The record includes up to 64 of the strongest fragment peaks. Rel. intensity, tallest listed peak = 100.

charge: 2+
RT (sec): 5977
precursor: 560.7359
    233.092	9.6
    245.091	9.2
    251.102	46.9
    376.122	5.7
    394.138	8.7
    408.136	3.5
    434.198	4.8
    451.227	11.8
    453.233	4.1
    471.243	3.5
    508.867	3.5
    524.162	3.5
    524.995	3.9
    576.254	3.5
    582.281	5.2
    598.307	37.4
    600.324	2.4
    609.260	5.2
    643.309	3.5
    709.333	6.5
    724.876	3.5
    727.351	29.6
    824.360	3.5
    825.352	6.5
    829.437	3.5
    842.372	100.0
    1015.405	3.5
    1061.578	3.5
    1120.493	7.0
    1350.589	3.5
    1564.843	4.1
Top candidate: DYDEFFER
Confidence: 0.99
Theoretical neutral mass: 1119.4509 Da; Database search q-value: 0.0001; Observed mass: 1119.457 Da
Assignments:
* 842.37 = y6
* 251.10 = a2
* 598.31 = y4
* 727.35 = y5
* 451.23 = y3
* 709.33 = y5-18
* 825.35 = y6-17
* 434.20 = y3-17
* 824.36 = y6-18

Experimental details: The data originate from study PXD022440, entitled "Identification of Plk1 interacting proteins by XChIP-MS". Derived from Xenopus laevis. Sample details: material: chromatin immunoprecipitate from sperm nuclei replicated in egg extract; extract: formaldehyde cross-linked chromatin immunoprecipitation, in-gel tryptic digest. Proteolytic enzyme: trypsin. Instrument used: TripleTOF 4600.